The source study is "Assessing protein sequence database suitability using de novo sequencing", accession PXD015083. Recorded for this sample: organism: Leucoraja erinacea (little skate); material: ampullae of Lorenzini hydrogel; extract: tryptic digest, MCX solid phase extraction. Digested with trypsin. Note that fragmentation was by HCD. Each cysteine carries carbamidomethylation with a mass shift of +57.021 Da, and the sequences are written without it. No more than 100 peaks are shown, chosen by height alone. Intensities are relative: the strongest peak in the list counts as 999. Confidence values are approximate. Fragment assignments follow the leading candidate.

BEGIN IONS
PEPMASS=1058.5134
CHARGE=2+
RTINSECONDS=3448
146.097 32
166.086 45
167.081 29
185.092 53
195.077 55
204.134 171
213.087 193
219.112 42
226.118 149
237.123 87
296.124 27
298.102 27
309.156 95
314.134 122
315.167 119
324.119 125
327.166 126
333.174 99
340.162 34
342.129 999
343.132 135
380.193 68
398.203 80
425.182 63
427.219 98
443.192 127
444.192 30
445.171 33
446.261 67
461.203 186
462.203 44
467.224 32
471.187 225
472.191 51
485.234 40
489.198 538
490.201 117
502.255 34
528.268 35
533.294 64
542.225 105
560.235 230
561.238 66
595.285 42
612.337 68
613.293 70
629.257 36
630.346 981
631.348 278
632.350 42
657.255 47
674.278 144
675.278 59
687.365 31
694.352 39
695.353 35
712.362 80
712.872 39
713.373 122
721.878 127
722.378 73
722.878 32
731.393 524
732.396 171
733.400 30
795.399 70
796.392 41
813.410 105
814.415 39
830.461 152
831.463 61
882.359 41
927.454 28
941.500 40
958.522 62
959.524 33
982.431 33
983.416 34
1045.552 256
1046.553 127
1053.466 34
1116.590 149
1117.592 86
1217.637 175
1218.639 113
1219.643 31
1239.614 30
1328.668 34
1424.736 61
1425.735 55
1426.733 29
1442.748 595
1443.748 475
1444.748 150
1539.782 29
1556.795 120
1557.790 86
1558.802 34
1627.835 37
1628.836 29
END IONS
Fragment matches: 204.134 y2, 333.174 y3, 446.261 y4, 533.294 y5, 630.346 y6, 731.393 y7, 830.461 y8, 958.522 y9, 1045.552 y10, 1116.590 y11, 1217.637 y12, 1442.748 y14, 721.878 y14++, 1556.795 y15, 1627.835 y16, 213.087 b2, 342.129 b3, 489.198 b4, 560.235 b5, 674.278 b6, 315.167 y3-H2O, 612.337 y6-H2O, 941.500 y9-NH3, 1328.668 y13-NH3, 1424.736 y14-H2O, 195.077 b2-H2O, 324.119 b3-H2O, 471.187 b4-H2O, 542.225 b5-H2O, 657.255 b6-NH3, 882.359 b8-NH3, 982.431 b9-H2O, 983.416 b9-NH3, 1053.466 b10-H2O, 185.092 a2, 314.134 a3, 461.203 a4, 219.112 int. FA, 226.118 int. PQ, 309.156 int. PQT-H2O, 327.166 int. PQT, 340.162 int. NPQ, 398.203 int. PQTA, 427.219 int. PSLE, 485.234 int. PQTAS, 613.293 int. PQTASQ, 343.132 b3 isotope, 462.203 a4 isotope, 472.191 b4-H2O isotope, 490.201 b4 isotope, 561.238 b5 isotope, 631.348 y6 isotope, 632.350 y6 2nd isotope, 675.278 b6 isotope, 722.378 y14++ isotope, 722.878 y14++ 2nd isotope, 732.396 y7 isotope, 733.400 y7 2nd isotope, 831.463 y8 isotope, 959.524 y9 isotope, 1046.553 y10 isotope, 1117.592 y11 isotope, 1218.639 y12 isotope, 1219.643 y12 2nd isotope, 1425.735 y14-H2O isotope, 1426.733 y14-H2O 2nd isotope, 1443.748 y14 isotope, 1444.748 y14 2nd isotope, 1557.790 y15 isotope, 1558.802 y15 2nd isotope, 1628.836 y16 isotope
Best candidate: (+26)-EGEFANPQTASQVTPSLEGK (80%); else other (20%)